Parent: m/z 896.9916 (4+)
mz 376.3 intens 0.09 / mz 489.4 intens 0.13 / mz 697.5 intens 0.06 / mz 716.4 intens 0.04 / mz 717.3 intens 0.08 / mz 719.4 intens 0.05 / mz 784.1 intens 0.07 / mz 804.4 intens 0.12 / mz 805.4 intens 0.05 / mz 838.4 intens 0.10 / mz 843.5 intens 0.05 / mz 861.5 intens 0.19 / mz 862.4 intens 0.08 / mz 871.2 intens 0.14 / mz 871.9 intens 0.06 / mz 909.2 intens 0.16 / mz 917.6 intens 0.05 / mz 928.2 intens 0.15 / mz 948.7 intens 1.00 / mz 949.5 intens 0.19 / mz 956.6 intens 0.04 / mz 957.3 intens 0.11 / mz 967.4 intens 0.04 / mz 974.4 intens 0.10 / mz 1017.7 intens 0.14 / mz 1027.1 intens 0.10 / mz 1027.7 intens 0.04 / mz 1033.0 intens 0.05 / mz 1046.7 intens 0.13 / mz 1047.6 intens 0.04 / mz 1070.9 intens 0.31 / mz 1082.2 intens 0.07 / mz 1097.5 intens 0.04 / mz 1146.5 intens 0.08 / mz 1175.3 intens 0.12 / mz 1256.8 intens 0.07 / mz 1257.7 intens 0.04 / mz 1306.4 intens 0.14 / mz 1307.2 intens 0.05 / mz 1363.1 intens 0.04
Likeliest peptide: [TMT6plex]-TLTGTVIDSGDGVTHVIPVAEGYVIGSC[Nethylmaleimide]IK[TMT6plex]
Conf.: 99%
Alternative assignments: none in contention
Calculated mass: 3583.9213 Da; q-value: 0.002; Organism: Mus musculus
Explained peaks: 376.3 is y1; 489.4 is y2; 717.3 is y3; 804.4 is y4; 861.5 is y5; 974.4 is y6; 1070.9 is y17^2+; 948.7 is b17^2+; 1046.7 is b19^2+; 1082.2 is b20^2+; 1175.3 is b22^2+; 1256.8 is b23^2+; 1306.4 is b24^2+; 843.5 is y5-H2O; 956.6 is y6-H2O; 805.4 is y4 13C; 862.4 is y5 13C

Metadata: Taxon: Mus musculus. The protease used was trypsin. The spectra come from LTQ Orbitrap Velos, and fragmentation was by CID. MS2 resolution: low (0.5 m/z tolerance).